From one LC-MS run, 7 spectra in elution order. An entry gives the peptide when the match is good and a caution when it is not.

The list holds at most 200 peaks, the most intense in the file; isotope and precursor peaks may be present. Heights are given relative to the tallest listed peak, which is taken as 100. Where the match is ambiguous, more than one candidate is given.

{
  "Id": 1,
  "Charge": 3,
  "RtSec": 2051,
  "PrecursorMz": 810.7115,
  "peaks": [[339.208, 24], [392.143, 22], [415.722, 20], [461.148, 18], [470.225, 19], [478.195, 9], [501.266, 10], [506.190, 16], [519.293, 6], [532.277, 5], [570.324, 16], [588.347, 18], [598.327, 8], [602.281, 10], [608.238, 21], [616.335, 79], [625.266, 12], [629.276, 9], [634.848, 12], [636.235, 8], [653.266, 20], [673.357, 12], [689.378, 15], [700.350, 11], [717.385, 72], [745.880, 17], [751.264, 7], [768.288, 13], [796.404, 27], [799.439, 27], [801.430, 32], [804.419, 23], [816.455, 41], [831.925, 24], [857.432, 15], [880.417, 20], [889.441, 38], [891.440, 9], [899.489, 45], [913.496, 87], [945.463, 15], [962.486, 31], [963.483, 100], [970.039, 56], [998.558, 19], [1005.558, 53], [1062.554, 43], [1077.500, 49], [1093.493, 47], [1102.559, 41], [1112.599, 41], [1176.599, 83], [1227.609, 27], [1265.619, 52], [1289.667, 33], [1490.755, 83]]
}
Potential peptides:
#1 FEDNFDATSNLNVM(+15.99)VTPT(+27.99)DKK (0.65)
#2 FEDNFDATSNLNVM(+15.99)VT(+27.99)PTDKK (0.15)
#3 something unlisted (0.20)
Protein's organism: Arabidopsis thaliana
Neutral mass: 2429.113 Da
Peak identities (best match): 616.335 [y5], 717.385 [y6], 816.455 [y7], 963.483 [y8], 1062.554 [y9], 1176.599 [y10], 1289.667 [y11], 1490.755 [y13], 745.880 [y13 2+], 796.404 [y14 2+], 831.925 [y15 2+], 889.441 [y16 2+], 1077.500 [y19 2+], 392.143 [b3], 506.190 [b4], 653.266 [b5], 768.288 [b6], 501.266 [y4-H2O], 598.327 [y5-H2O], 700.350 [y6-NH3], 899.489 [y8-CH4SO], 945.463 [y8-H2O], 998.558 [y9-CH4SO], 1112.599 [y10-CH4SO], 880.417 [y16-H2O 2+], 636.235 [b5-NH3], 751.264 [b6-NH3], 478.195 [a4], 625.266 [a5], 470.225 [int(PT(+27.99)DK)]

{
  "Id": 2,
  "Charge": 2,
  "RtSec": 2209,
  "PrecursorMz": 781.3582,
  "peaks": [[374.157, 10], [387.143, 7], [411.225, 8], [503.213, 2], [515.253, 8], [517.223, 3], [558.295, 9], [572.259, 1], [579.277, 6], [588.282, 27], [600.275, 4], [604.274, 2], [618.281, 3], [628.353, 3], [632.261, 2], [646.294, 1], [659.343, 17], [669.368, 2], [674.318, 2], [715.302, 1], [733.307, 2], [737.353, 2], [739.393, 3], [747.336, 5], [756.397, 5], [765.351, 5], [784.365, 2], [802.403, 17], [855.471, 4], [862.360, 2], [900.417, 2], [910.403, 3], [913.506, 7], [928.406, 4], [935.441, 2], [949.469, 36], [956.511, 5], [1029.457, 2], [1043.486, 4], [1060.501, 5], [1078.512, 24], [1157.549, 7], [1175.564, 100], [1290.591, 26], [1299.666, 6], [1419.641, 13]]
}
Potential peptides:
#1 AAEDPEFE(+14.02)TFYTK (0.90)
Formula: C72H100N14O25
Mass error: +2.2 ppm
Protein's organism: Arabidopsis thaliana
Neutral mass: 1560.702 Da
Peak identities: 411.225 [y3], 558.295 [y4], 659.343 [y5], 802.403 [y6], 949.469 [y7], 1078.512 [y8], 1175.564 [y9], 588.282 [y9 2+], 1290.591 [y10], 1419.641 [y11], 1060.501 [y8-H2O], 1157.549 [y9-H2O], 579.277 [y9-H2O 2+], 618.281 [int(PEFE(+14.02)T)], 765.351 [int(PEFE(+14.02)TF)]

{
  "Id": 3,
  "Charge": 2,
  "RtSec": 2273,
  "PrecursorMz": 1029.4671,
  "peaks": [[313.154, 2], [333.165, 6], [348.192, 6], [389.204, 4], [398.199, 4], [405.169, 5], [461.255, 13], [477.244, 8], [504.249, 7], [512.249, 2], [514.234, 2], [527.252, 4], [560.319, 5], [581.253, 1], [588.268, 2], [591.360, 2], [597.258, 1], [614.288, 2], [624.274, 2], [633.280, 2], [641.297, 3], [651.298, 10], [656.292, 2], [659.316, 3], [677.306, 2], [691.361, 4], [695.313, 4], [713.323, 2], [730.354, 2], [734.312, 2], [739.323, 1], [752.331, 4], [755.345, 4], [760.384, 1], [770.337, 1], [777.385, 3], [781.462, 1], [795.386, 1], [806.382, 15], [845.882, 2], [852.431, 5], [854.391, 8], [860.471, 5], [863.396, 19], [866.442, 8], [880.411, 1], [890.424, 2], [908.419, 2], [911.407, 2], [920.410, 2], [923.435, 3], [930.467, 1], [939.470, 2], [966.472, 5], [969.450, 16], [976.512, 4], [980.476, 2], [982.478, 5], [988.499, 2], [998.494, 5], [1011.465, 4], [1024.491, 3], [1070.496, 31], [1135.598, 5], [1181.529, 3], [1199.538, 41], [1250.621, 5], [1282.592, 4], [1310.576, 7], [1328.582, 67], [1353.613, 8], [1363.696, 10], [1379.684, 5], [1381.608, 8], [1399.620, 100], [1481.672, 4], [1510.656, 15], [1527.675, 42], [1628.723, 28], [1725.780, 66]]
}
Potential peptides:
#1 AFNPTQAEETYS(+27.99)MVTANR (0.90)
Formula: C87H132N24O32S
Mass error: +1.8 ppm
Protein's organism: Arabidopsis thaliana
Neutral mass: 2056.920 Da
Peak identities: 560.319 [y5], 691.361 [y6], 806.382 [y7], 969.450 [y8], 1070.496 [y9], 1199.538 [y10], 1328.582 [y11], 1399.620 [y12], 1527.675 [y13], 1628.723 [y14], 1725.780 [y15], 863.396 [y15 2+], 920.410 [y16 2+], 659.316 [b6], 730.354 [b7], 1181.529 [y10-H2O], 1310.576 [y11-H2O], 1381.608 [y12-H2O], 1510.656 [y13-NH3], 755.345 [y13-H2O 2+], 854.391 [y15-H2O 2+], 911.407 [y16-H2O 2+], 514.234 [b5-NH3], 641.297 [b6-H2O], 713.323 [b7-NH3], 313.154 [int(NPT)], 656.292 [int(PTQAEE)]

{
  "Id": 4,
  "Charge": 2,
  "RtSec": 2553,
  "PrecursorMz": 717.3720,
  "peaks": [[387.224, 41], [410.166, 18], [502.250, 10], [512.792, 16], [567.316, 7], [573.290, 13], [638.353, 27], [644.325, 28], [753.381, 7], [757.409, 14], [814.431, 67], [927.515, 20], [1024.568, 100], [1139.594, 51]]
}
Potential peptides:
#1 FFDPLGLAADPE(+14.02)K (0.80)
#2 something unlisted (0.20)
Neutral mass: 1432.729 Da
Peak identities: 387.224 [y3], 502.250 [y4], 573.290 [y5], 644.325 [y6], 757.409 [y7], 814.431 [y8], 927.515 [y9], 1024.568 [y10], 512.792 [y10 2+], 1139.594 [y11]

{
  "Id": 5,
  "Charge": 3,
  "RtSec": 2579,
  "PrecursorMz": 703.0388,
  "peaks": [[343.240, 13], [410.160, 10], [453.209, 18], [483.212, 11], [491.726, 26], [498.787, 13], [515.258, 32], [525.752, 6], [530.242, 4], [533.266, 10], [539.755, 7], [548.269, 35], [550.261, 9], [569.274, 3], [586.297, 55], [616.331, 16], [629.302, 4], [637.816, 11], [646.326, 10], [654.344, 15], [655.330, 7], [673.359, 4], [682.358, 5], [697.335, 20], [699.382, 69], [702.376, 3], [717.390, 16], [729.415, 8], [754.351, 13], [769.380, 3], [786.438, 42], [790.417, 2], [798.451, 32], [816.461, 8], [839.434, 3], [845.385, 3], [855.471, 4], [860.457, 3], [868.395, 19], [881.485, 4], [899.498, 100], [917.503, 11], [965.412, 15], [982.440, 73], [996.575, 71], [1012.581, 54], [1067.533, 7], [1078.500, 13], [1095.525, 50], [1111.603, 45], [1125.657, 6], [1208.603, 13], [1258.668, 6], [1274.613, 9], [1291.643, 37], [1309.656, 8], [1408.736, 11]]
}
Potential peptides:
#1 HLSDPFGNNLLTVIAGT(-18.01)AER (0.45)
#2 HLSDPFGNNLLTVIAGTAE(-18.01)R (0.40)
#3 something unlisted (0.15)
Neutral mass: 2106.095 Da
Peak identities (best match): 515.258 [y5], 586.297 [y6], 699.382 [y7], 798.451 [y8], 899.498 [y9], 1012.581 [y10], 1125.657 [y11], 453.209 [b4], 550.261 [b5], 697.335 [b6], 754.351 [b7], 868.395 [b8], 982.440 [b9], 491.726 [b9 2+], 1095.525 [b10], 548.269 [b10 2+], 1208.603 [b11], 1309.656 [b12], 655.330 [b12 2+], 1408.736 [b13], 569.274 [y6-NH3], 682.358 [y7-NH3], 881.485 [y9-H2O], 965.412 [b9-NH3], 483.212 [b9-NH3 2+], 1078.500 [b10-NH3], 539.755 [b10-NH3 2+], 1291.643 [b12-H2O], 646.326 [b12-H2O 2+], 1067.533 [a10]

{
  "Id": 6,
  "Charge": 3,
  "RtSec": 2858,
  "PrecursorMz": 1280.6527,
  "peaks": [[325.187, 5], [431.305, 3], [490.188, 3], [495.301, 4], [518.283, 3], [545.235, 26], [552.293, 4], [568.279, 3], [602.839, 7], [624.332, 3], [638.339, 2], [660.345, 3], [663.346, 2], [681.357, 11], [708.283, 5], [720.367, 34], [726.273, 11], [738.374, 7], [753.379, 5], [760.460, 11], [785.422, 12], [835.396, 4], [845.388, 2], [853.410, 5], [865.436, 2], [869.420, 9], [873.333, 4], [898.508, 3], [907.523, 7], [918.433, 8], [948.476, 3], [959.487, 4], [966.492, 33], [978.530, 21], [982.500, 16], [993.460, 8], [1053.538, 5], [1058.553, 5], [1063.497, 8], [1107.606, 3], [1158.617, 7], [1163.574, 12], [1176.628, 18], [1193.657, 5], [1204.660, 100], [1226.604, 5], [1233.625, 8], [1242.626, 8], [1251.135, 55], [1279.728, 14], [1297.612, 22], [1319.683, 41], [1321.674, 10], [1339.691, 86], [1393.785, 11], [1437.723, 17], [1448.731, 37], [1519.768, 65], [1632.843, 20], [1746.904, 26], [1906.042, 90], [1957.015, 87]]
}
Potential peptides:
#1 IGGGPLGEGLDPLYPGGAFDPLNLAEDPEAFSELK(+57.02)VK (0.35)
#2 something unlisted (0.65)
Neutral mass: 3838.936 Da
Peak identities: 431.305 [y3], 760.460 [y6], 907.523 [y7], 1107.606 [y9], 1204.660 [y10], 602.839 [y10 2+], 1319.683 [y11], 660.345 [y11 2+], 1448.731 [y12], 1519.768 [y13], 1632.843 [y14], 1746.904 [y15], 1957.015 [y17], 1251.135 [y23 2+], 1437.723 [y26 2+], 495.301 [b6], 681.357 [b8], 738.374 [b9], 966.492 [b11], 1176.628 [b13], 1339.691 [b14], 865.436 [y15-NH3 2+], 1242.626 [y23-NH3 2+], 663.346 [b8-H2O], 720.367 [b9-H2O], 948.476 [b11-H2O], 1158.617 [b13-H2O], 1321.674 [b14-H2O], 325.187 [int(PLN)], 545.235 [int(PGGAFD)]

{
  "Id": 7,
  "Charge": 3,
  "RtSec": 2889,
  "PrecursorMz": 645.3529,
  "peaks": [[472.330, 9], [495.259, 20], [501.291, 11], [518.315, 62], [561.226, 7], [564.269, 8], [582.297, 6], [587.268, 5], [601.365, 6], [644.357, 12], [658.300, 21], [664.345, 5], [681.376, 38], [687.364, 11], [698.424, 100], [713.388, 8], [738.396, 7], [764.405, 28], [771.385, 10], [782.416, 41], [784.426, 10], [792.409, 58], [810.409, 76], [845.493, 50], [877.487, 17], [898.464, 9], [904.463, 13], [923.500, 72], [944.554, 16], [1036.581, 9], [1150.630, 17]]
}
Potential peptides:
#1 EAVNVSLANLLT(+27.99)YPFVR (0.40)
#2 something unlisted (0.60)
Neutral mass: 1933.037 Da
Peak identities: 518.315 [y4], 681.376 [y5], 810.409 [y6], 923.500 [y7], 1036.581 [y8], 1150.630 [y9], 713.388 [b7], 784.426 [b8], 898.464 [b9], 501.291 [y4-NH3], 664.345 [y5-NH3], 792.409 [y6-H2O], 495.259 [b5-H2O], 582.297 [b6-H2O]

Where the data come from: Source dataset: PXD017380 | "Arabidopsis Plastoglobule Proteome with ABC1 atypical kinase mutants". The sample was taken from Arabidopsis thaliana. Thylakoids pelleted from leaf homogenate; plastoglobules released by sonication and floated on sucrose, lyophilized; SDS-PAGE, lanes cut into 7 or 9 slices, in-gel trypsin digestion; label-free nano-LC-MS/MS on Q Exactive. The sample: strain: Col-0; time: 2.5 weeks growth; medium: soil, 16 hour photoperiod. The digestion used trypsin. Measured on Q Exactive.